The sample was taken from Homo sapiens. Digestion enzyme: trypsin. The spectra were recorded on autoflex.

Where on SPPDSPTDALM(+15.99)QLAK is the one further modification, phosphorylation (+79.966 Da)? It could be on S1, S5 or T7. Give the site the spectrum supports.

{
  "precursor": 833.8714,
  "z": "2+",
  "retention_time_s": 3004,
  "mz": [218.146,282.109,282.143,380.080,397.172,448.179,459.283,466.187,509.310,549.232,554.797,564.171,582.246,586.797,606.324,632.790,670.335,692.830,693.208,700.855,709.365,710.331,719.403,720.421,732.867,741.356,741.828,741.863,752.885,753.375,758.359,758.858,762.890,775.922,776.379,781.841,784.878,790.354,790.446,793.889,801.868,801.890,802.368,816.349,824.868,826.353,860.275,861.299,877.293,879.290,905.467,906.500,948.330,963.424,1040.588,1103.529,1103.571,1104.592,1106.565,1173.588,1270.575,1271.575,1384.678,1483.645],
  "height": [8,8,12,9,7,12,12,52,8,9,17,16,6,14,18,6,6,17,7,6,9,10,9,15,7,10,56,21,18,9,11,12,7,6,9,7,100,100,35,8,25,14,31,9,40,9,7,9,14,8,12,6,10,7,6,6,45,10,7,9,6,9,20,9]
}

There is a fit between b5 at 564.171 and y10 at 1103.571 and S5, and none between b5 at 564.171 and y10 at 1103.571 and T7. Modification at S5 explains b3 at 282.143, y13 2+ at 741.828 and y14 2+ at 790.354; modification at S1 does not. Localized to S5: SPPDS(+79.97)PTDALM(+15.99)QLAK.

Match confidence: 0.99
Peak labels: y2 (218.15); y5 (606.32); y6 (719.40); y7 (790.45); y8 (905.47); y10 (1103.57); y11 (1270.58); y13 2+ (741.83); y14 2+ (790.35); b3 (282.14); b4 (397.17); b5 (564.17); b8 (877.29); b9 (948.33); y11-H3PO4 2+ (586.80); y13-H3PO4 (1384.68); y14-CH4SO 2+ (758.36); y14-NH3 2+ (781.84); b5-H3PO4 (466.19); prec-H3PO4 2+ (784.88); prec-CH4SO 2+ (801.87); prec-H2O 2+ (824.87); int PDS(+79.97) (380.08); int PDS(+79.97)PTD (693.21); y14-CH4SO 2+ isotope (758.86); prec-CH4SO 2+ isotope (802.37); y11 isotope (1271.58)